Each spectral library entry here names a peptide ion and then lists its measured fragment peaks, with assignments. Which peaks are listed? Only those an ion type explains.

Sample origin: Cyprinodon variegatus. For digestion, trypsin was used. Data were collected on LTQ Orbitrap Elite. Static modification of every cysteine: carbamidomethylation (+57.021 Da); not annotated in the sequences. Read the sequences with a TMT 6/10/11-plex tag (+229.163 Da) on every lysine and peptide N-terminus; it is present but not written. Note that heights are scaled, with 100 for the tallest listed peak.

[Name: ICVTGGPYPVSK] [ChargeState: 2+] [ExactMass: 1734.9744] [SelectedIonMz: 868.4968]
MZ	RelativeIntensity	assignment
133.043	4	imm(C(cam))
136.076	2	imm(Y)
212.103	3	internal GGP
230.170	100	whole tag
284.161	3	internal PVS
313.150	2	internal TGGP
315.259	30	a1
343.254	31	b1
376.276	16	y1
463.308	32	y2
475.290	15	a2
503.284	47	b2
562.376	2	y3
574.358	19	a3
602.353	19	b3
641.423	2	y4-H2O
659.429	64	y4
675.403	5	a4
703.401	15	b4
760.423	15	b5
789.449	6	a6
817.444	48	b6
822.488	6	y5
914.494	3	b7
919.546	11	y6
976.561	5	y7
1033.578	8	y8
1049.563	25	a8
1077.557	14	b8
1134.627	5	y9
1735.970	10	prec
Confidence: 99%

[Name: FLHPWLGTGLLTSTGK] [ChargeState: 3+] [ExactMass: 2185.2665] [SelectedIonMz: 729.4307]
MZ	RelativeIntensity	assignment
110.071	12	imm(H)
120.081	12	imm(F)
159.092	20	imm(W)
230.170	52	whole tag
314.194	23	b3++
377.238	37	b1
433.298	11	y2
455.762	13	b5++
490.322	70	b2
512.301	18	b6++
599.383	11	a3
621.374	18	y4
627.381	100	b3
722.426	14	y5
Confidence: 99%

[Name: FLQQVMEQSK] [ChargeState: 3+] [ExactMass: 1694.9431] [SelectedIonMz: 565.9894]
MZ	RelativeIntensity	assignment
101.071	27	imm(Q)
104.053	8	imm(M)
230.170	100	whole tag
349.247	10	a1
376.276	28	y1
377.239	35	b1
463.308	21	y2
490.323	62	b2
591.366	20	y3
618.380	50	b3
702.395	9	y4-H2O
718.444	19	a4
720.409	17	y4
746.441	30	b4
851.446	14	y5
Confidence: 99%

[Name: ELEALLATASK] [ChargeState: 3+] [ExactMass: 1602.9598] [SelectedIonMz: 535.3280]
MZ	RelativeIntensity	assignment
145.097	5	internal AT-CO
155.081	3	internal AT-H2O
173.093	6	internal AT
230.170	15	whole tag
243.135	2	internal LE
309.195	3	y4-H2O++
359.213	8	b1
376.275	8	y1
463.308	30	y2
472.297	17	b2
516.334	4	y3-H2O
573.346	9	a3
601.339	67	b3
617.382	6	y4-H2O
635.392	19	y4
644.381	14	a4
672.376	100	b4
688.419	12	y5-H2O
706.428	12	y5
757.466	11	a5
785.459	65	b5
819.505	2	y6
898.540	6	b6
Confidence: 99%